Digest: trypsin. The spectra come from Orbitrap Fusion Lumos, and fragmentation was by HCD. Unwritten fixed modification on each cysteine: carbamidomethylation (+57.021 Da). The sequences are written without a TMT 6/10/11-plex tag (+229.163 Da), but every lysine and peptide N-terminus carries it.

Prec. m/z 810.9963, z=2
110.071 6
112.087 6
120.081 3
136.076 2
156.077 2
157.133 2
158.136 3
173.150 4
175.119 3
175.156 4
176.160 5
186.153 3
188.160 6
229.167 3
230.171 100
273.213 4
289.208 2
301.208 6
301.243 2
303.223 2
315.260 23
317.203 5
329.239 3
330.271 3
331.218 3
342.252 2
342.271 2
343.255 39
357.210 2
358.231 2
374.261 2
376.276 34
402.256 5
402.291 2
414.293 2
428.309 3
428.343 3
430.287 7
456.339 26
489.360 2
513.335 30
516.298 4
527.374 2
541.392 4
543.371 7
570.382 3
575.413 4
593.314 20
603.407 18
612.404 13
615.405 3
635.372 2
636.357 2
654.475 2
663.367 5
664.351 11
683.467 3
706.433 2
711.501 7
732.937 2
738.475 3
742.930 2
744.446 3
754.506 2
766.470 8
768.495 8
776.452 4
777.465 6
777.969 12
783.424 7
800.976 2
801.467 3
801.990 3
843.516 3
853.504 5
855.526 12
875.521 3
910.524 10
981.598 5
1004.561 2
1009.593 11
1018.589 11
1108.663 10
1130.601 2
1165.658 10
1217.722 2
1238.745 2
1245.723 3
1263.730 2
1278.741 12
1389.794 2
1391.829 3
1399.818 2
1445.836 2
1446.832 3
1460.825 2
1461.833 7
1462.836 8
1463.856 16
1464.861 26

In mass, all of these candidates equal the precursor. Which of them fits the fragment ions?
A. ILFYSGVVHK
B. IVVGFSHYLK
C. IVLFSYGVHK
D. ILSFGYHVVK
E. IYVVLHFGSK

ILFYSGVVHK, option A. How many b and y ions match? 17 for A, 6 for B, 8 for C, 8 for D and 4 for E.

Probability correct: 99%
Peaks accounted for: 110.071 imm. H; 120.081 imm. F; 136.076 imm. Y; 230.171 cleaved tag; 315.260 a1; 343.255 b1; 376.276 y1; 428.343 a2; 456.339 b2; 513.335 y2; 575.413 a3; 603.407 b3; 612.404 y3; 738.475 a4; 766.470 b4; 768.495 y5; 801.990 precursor-H2O++; 853.504 b5; 855.526 y6; 910.524 b6; 981.598 a7; 1009.593 b7; 1018.589 y7; 1108.663 b8; 1165.658 y8; 1217.722 a9; 1245.723 b9; 1278.741 y9
Further peaks fit a co-eluting peptide: ATNFLVEQIK (2+, m/z 810.99): 402.256 b2; 489.360 y2; 516.298 b3; 663.367 b4; 776.452 b5; 875.521 b6; 1004.561 b7